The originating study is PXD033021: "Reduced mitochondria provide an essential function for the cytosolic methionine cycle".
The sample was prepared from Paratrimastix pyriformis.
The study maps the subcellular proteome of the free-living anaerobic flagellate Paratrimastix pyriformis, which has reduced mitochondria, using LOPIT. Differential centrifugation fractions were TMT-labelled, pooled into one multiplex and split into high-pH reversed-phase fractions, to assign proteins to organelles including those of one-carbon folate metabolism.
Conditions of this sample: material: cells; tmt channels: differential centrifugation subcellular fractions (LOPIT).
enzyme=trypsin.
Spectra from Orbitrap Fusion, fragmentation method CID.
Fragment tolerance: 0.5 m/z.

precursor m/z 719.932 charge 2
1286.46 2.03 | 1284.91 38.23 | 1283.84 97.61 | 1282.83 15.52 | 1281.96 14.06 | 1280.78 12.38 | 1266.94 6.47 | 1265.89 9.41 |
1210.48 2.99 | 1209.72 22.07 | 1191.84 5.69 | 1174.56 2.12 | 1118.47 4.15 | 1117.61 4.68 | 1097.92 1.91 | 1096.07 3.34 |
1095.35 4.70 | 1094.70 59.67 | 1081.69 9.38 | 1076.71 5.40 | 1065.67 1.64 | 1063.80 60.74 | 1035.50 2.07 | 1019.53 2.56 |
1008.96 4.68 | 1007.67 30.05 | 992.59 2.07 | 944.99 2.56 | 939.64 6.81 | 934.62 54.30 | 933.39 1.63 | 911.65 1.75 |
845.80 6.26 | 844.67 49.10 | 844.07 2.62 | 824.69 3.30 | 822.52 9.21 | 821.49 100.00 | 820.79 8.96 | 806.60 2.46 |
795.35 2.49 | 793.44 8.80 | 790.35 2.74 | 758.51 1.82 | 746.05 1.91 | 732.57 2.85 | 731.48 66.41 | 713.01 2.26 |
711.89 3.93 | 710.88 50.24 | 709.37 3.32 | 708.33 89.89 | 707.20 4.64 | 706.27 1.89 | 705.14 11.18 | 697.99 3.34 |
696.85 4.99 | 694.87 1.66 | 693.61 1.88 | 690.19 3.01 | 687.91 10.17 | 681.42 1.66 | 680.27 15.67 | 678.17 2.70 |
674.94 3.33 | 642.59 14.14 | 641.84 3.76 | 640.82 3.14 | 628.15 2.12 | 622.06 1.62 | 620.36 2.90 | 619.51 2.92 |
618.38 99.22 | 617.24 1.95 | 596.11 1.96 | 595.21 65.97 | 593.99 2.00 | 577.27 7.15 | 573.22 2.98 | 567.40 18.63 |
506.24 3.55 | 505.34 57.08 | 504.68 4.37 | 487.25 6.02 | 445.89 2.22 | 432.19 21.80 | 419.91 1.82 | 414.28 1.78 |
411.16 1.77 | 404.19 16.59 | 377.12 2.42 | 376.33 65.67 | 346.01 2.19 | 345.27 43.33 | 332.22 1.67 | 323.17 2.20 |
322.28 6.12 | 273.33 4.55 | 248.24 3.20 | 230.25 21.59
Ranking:
1. [TMT6plex]-DSYLILEK[TMT6plex] (prob. 99%)
PTMs: a TMT 6/10/11-plex tag on the N-terminus and a TMT 6/10/11-plex tag on K8
Elemental formula: C61[13C]8H113N11[15N]2O19
Intensity explained: 64%
Cleavages seen: 7 of 7
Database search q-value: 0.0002
From protein: 26S proteasome regulatory subunit 6A (PAPYR_2839, A0ABQ8USB8)
Taxon: Paratrimastix pyriformis
Observed mass: 1437.849 Da
Order not shown by the fragments: none
Marked peaks: 376.33 is y1 | 505.34 is y2 | 618.38 is y3 | 731.48 is y4 | 844.67 is y5 | 1007.67 is y6 | 1094.70 is y7 | 345.27 is b1 | 432.19 is b2 | 595.21 is b3 | 708.33 is b4 | 821.49 is b5 | 934.62 is b6 | 487.25 is y2-H2O | 1076.71 is y7-H2O | 414.28 is b2-H2O | 577.27 is b3-H2O | 404.19 is a2 | 567.40 is a3 | 793.44 is a5 | 710.88 is p-H2O++ | 506.24 is y2 13C | 596.11 is b3 13C | 619.51 is y3 13C | 709.37 is b4 13C | 732.57 is y4 13C | 822.52 is b5 13C | 845.80 is y5 13C